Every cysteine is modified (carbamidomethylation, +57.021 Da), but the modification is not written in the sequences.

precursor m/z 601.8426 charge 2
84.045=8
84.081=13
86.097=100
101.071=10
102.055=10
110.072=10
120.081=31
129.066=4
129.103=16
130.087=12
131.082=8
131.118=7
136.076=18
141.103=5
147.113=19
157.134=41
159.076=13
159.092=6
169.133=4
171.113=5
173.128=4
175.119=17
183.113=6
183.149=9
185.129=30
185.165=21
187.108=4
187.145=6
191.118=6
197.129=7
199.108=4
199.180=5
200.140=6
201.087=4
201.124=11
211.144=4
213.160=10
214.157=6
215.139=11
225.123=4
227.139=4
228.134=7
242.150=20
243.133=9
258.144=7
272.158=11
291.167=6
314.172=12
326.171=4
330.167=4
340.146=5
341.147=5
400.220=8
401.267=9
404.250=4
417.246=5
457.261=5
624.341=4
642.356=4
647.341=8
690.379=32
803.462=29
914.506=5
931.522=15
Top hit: SALQISSVLER (0.99)
Mods: none
Formula: C51H91N15O18
Monoisotopic mass: 1201.6667 Da
Mass error: +3.3 ppm
Cleavages seen: 6 of 10
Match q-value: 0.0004
Residues the ladder does not order: S1-A2, S6-V8, L9-E10
Matched peaks: 86.097 -> imm(L/I), 690.379 -> y(6), 803.462 -> y(7), 175.119 -> y(1), 931.522 -> y(8), 159.076 -> b(2), 272.158 -> b(3), 101.071 -> imm(Q), 102.055 -> imm(E), 400.220 -> b(4), 84.045 -> imm(E-18), 131.082 -> a(2), 417.246 -> y(3), 457.261 -> y(8)-18^2

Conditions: Organisms in this study: Caenorhabditis elegans and Homo sapiens. Peptides were produced with trypsin as the protease. Precursors were fragmented using HCD; instrument: Q Exactive HF.